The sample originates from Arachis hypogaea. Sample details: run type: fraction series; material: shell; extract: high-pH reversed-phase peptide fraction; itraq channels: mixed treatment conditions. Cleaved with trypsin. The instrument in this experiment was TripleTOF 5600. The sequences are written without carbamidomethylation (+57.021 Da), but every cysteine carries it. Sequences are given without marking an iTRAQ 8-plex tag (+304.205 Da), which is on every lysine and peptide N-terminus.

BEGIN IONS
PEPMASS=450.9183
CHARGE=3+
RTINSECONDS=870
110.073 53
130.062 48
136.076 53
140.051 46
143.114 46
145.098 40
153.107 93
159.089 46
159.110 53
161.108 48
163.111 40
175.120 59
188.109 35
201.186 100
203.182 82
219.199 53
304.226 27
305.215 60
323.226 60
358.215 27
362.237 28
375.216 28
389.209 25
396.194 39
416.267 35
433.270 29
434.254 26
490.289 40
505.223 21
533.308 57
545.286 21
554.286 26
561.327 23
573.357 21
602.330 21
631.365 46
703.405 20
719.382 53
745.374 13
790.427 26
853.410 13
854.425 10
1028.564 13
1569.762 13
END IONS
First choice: QGAAWGTSLR
Assignment confidence: 99%
Mods: only the fixed ones
Mass error: -2.1 ppm
Intensity explained: 18%
Backbone bonds with an ion: 6 of 9
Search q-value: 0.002
Protein: Eukaryotic translation initiation factor isoform 4E (eIF(iso)4E, A0A445AGS0)
Observed mass: 1349.733 Da
Order taken from the database: G6-L9
Identified fragments: 175.12 (y1), 358.22 (y3-17), 433.27 (b1), 490.29 (b2), 533.31 (y5), 561.33 (b3), 719.38 (y6), 790.43 (y7)